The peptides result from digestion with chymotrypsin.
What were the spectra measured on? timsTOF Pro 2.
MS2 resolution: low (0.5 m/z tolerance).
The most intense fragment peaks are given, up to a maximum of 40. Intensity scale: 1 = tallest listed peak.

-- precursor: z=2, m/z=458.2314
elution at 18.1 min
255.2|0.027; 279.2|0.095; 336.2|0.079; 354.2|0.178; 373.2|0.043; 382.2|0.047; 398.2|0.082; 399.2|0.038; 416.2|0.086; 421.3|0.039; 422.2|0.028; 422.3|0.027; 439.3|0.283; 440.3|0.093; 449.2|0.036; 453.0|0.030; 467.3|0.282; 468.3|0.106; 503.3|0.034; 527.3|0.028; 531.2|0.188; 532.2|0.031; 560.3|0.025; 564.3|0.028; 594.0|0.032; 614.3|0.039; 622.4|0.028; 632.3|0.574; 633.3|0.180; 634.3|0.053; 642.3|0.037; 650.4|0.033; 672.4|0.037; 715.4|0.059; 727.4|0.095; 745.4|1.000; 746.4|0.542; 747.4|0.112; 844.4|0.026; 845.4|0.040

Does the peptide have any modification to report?
No.

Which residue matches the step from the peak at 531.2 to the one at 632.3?
With a residue mass of 101.0, threonine (T) matches the gap of 101.1.

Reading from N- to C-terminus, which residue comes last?
Y (tyrosine).

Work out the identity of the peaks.
279.2 y2; 373.2 y6++; 398.2 y3-H2O; 416.2 y3; 449.2 prec-H2O++; 531.2 y4; 532.2 y4 isotope; 614.3 y5-H2O; 632.3 y5; 633.3 y5 isotope; 727.4 y6-H2O; 745.4 y6; 746.4 y6 isotope; 844.4 y7

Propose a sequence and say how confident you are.
AVLTDHPY 0.98

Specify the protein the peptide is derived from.
Putative hydrolase DDAH2 (DDAH2, O95865), residues 200 to 207.

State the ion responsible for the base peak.
For m/z 745.4, the assignment is y6: the last 6 residues (LTDHPY), charge 1+.

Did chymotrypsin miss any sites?
1, namely after L3.

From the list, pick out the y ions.
y2, y3, y4, y5, y6 and y7.